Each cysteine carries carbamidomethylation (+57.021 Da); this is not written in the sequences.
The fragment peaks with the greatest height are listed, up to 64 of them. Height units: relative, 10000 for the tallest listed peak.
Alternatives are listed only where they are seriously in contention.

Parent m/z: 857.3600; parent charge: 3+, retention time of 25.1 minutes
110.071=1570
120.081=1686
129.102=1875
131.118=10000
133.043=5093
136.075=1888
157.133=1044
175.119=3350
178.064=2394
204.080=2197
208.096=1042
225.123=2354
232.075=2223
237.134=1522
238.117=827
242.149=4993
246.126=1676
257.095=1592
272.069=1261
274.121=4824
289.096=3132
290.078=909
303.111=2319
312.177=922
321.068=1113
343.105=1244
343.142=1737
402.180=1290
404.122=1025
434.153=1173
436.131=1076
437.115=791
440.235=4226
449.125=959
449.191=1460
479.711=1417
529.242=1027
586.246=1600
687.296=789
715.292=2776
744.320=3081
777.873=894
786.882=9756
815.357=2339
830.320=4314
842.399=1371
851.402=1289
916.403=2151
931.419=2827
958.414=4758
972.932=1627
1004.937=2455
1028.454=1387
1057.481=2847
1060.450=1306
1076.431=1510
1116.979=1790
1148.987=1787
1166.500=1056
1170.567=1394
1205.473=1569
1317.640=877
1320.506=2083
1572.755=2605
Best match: LCCQM(ox)CEPGTFLVKDCDQHR (0.99)
PTMs: oxidation on M5; Elemental formula: C103H164N32O35S5; Theoretical neutral mass: 2569.0640 Da; Protein: CD27 antigen (CD27, P26842); Location: 38-57; Taxon: Homo sapiens; Precursor neutral mass: 2569.058 Da; Residues whose order the peaks leave open: L1-C2, P8-T10, C16-D17
Interpreted peaks: 175.119: y1; 312.177: y2; 440.235: y3; 715.292: y5; 830.320: y6; 958.414: y7; 479.711: y7^2+; 1057.481: y8; 529.242: y8^2+; 1170.567: y9; 1317.640: y10; 1572.755: y13; 786.882: y13^2+; 851.402: y14^2+; 931.419: y15^2+; 1004.937: y16^2+; 1148.987: y18^2+; 274.121: b2; 434.153: b3; 777.873: y13-H2O^2+; 842.399: y14-H2O^2+; 972.932: y16-CH4SO^2+; 1060.450: y17-NH3^2+; 1116.979: y18-CH4SO^2+; 246.126: a2; 272.069: internal CE-H2O; 289.096: internal CQ; 290.078: internal CE; 321.068: internal CC; 404.122: internal CDQ; 436.131: internal CQM(ox); 437.115: internal M(ox)CE; 449.125: internal CCQ; 110.071: imm(H); 120.081: imm(F); 133.043: imm(C(cam))
Likely interfering peptide: IQCAAGYEQSEHNVCQDIDECTAGTHNCR [z=4] - 242.149: b2; 402.180: b3; 449.191: y3; 687.296: y5; 744.320: y6; 815.357: y7; 916.403: y8; 1076.431: y9; 1205.473: y10; 1320.506: y11

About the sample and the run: Sample species: Homo sapiens. Urine ultrafiltration separating proteins (retentate, digested) from endogenous peptides (filtrate); each fractionated into pooled fractions (3-5, 6, 7-9); LC-MS/MS on Q Exactive, duplicate injections. Sample details: material: urine; clinical group: healthy; extract: protein fraction (ultrafiltration retentate, digested); fraction: fraction 7-9; method: LC-MS/MS, Q Exactive. Fragmentation technique: HCD.